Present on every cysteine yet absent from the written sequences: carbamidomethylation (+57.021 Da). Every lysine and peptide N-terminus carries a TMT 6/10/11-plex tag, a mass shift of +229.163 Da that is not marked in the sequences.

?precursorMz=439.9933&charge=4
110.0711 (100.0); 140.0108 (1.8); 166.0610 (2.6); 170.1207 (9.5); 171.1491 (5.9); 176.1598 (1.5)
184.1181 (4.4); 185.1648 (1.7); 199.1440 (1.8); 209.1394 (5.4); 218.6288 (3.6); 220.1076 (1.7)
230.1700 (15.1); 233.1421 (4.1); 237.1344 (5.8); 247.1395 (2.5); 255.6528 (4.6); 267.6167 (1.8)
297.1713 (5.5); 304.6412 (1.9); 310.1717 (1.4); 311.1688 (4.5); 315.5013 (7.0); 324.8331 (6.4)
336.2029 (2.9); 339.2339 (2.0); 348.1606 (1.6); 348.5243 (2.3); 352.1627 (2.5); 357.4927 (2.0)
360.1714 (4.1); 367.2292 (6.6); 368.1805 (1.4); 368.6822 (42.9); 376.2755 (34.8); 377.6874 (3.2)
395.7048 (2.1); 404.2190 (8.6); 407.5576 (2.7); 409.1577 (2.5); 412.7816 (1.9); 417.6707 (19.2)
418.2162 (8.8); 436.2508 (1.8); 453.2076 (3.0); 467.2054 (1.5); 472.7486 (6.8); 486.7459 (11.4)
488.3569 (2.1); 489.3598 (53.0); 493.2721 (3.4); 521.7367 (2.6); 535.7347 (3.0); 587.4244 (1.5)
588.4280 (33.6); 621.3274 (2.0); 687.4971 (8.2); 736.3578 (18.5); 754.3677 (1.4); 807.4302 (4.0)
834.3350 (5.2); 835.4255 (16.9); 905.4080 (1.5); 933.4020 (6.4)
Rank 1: HS[+79.9663]GQDVHVVLK
P(correct): 99%
Precursor mass error: +0.1 ppm
Explained intensity: 82%
Bonds covered: 8 of 10
From protein: NSFL1 cofactor p47 (Nsfl1c, O35987)
Protein positions: 175-185
Order not fixed by the main ion series: G3-D5
Matched peaks: 110.0711 imm H | 489.3598 y2 | 368.6822 b5-H3PO4 2+ | 376.2755 y1 | 588.4280 y3 | 417.6707 b5 2+ | 736.3578 b5-H3PO4 | 835.4255 b6-H3PO4 | 230.1700 whole tag | 486.7459 b7-H3PO4 2+ | 418.2162 b6-H3PO4 2+ | 687.4971 y4 | 367.2292 b1 | 933.4020 b6 | 171.1491 internal VV-CO | 237.1344 internal VH | 209.1394 internal VH-CO | 834.3350 b5 | 311.1688 b4-H3PO4 2+ | 184.1181 b1 2+ | 218.6288 b2-H3PO4 2+ | 493.2721 b3-H3PO4 | 535.7347 b7 2+ | 336.2029 internal VHV | 409.1577 b5-NH3 2+ | 352.1627 internal DVH | 247.1395 b3-H3PO4 2+ | 339.2339 a1 | 357.4927 b7 3+ | 621.3274 b4-H3PO4 | 412.7816 y5 2+ | 436.2508 b2-H3PO4 | 199.1440 internal VV | 267.6167 b2 2+ | 467.2054 b6 2+ | 905.4080 a6

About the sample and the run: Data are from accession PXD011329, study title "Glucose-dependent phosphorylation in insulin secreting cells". The sample material stems from Rattus norvegicus. Recorded for this sample: strain: INS-1E; material: cell lysate; medium: Krebs-Ringer bicarbonate HEPES buffer; extract: TiO2 phosphopeptide-enriched; multiplexed conditions: high glucose 16.7 mM and low glucose 2.5 mM at 5, 30 and 60 min. The proteins were cleaved with trypsin. Instrument for these spectra: LTQ Orbitrap Elite.